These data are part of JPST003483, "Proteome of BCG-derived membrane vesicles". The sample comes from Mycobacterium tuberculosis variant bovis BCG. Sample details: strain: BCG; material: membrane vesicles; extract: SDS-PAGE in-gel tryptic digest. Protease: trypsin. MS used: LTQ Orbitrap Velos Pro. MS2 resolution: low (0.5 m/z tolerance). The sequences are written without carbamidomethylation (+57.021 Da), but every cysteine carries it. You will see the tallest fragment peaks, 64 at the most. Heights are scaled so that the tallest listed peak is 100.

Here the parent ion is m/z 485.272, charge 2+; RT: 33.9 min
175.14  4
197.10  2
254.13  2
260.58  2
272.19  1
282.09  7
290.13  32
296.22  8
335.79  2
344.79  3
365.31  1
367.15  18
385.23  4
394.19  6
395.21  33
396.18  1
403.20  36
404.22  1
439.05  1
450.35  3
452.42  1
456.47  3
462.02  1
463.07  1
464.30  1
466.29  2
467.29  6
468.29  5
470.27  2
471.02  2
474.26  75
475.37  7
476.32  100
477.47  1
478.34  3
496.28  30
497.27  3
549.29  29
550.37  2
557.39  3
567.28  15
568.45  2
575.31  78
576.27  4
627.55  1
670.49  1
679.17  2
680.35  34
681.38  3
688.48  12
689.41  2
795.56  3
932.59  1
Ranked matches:
- [Gln->pyro-Glu]-QAVLTALDR [firm]
Modifications: cyclisation to pyroglutamate on the N-terminus
Elemental formula: C42H72N12O14
Matched intensity: 90%
Bonds covered: 7 of 8
Order not shown by the fragments: Q1-A2
Peak identities:
476.32  p-H2O 2+
575.31  y5
474.26  y4
403.20  y3
680.35  b7
395.21  b4
290.13  y2
496.28  b5
549.29  b6-H2O
367.15  a4
567.28  b6
688.48  y6
282.09  b3
475.37  y4 13C
394.19  y7 2+
576.27  y5 13C
175.14  y1
478.34  b5-H2O
795.56  b8
344.79  y6 2+
497.27  b5 13C
681.38  b7 13C
557.39  y5-H2O
254.13  a3
568.45  b6 13C
689.41  y6 13C
396.18  b4 13C
404.22  y3 13C